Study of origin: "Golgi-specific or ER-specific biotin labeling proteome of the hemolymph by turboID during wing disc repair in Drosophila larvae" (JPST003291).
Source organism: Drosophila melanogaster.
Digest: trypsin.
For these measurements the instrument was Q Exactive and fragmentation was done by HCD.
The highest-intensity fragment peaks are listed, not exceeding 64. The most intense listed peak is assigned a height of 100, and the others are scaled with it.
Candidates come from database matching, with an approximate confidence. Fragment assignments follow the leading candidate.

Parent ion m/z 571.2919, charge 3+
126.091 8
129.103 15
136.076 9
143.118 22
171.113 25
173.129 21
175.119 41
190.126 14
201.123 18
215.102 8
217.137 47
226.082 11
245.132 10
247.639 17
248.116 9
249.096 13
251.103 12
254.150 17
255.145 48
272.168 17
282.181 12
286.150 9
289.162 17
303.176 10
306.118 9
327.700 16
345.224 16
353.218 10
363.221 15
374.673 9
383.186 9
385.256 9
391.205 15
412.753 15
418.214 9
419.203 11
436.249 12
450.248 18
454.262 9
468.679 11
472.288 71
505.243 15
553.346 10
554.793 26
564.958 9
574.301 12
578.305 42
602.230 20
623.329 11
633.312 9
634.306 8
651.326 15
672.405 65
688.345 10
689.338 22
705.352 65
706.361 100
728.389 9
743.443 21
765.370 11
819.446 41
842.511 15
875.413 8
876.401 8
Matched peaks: y_1 +R at 175.119, y_2 +Q at 303.176, y_3 +F at 450.248, y_4 +Q at 578.305, y_5 +Q at 706.361, y_6 +L at 819.446, b_6 at 651.326, b_7 +N at 765.370, b_7^2+ at 383.186, b_12^2+ at 705.352, y_2-NH3 at 286.150, y_5-NH3 at 689.338, b_2-H2O at 248.116, b_2-NH3 at 249.096, b_3-NH3 at 306.118, b_4-H2O at 418.214, b_4-NH3 at 419.203, b_5-H2O at 505.243, b_6-H2O at 633.312, b_6-NH3 at 634.306, b_7-NH3^2+ at 374.673, b_8-H2O at 875.413, b_8-NH3 at 876.401, a_6 at 623.329
Proposed peptide: QHGISQNQLQQFQR 0.99
Precursor error: -0.7 ppm | Bond coverage: 8 of 13 | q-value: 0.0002 | Residues whose order the peaks leave open: Q1-Q6